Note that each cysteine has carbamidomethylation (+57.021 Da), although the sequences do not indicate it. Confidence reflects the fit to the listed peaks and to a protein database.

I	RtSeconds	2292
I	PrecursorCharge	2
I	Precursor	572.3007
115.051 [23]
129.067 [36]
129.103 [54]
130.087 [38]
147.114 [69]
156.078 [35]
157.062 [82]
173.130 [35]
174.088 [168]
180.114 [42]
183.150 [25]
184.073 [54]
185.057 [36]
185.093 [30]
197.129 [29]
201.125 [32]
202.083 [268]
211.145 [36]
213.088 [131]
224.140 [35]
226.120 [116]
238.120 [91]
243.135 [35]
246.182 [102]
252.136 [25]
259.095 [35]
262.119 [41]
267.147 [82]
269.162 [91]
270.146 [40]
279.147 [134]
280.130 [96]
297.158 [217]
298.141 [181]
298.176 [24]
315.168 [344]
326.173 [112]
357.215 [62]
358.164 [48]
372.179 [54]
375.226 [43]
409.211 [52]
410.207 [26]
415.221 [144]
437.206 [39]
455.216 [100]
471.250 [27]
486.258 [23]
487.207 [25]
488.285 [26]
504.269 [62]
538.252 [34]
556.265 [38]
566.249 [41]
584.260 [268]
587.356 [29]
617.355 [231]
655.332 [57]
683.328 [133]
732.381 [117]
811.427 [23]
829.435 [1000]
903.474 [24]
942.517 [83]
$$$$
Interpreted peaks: 829.435 is y7 | 315.168 is b3 | 584.260 is internal PDIEE | 202.083 is b2 | 617.355 is y5 | 297.158 is b3-H2O | 298.141 is b3-NH3 | 174.088 is a2 | 415.221 is y7++ | 683.328 is internal PDIEEV | 213.088 is internal PD | 732.381 is y6 | 326.173 is internal LPD | 246.182 is y2 | 455.216 is internal PDIE | 942.517 is y8 | 147.114 is y1 | 357.215 is y3-H2O | 504.269 is y4 | 129.103 is y1-H2O | 372.179 is internal IEE | 184.073 is b2-H2O | 358.164 is internal DIE | 375.226 is y3 | 130.087 is y1-NH3 | 185.057 is b2-NH3 | 211.145 is internal LP | 173.130 is internal SL-CO | 243.135 is internal IE | 259.095 is internal EE | 201.125 is internal SL | 185.093 is internal PD-CO | 471.250 is internal IEEV | 183.150 is internal LP-CO | 487.207 is internal DIEE | 298.176 is internal SLP | 486.258 is y4-H2O | 811.427 is y7-H2O
Best hit: NSLPDIEEVK, 0.99
Molecular formula: C49H82N12O19; Error: +4.3 ppm; Matched intensity: 77%; Precursor neutral mass: 1142.587 Da

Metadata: The sample derives from Homo sapiens. Precursors were fragmented using HCD.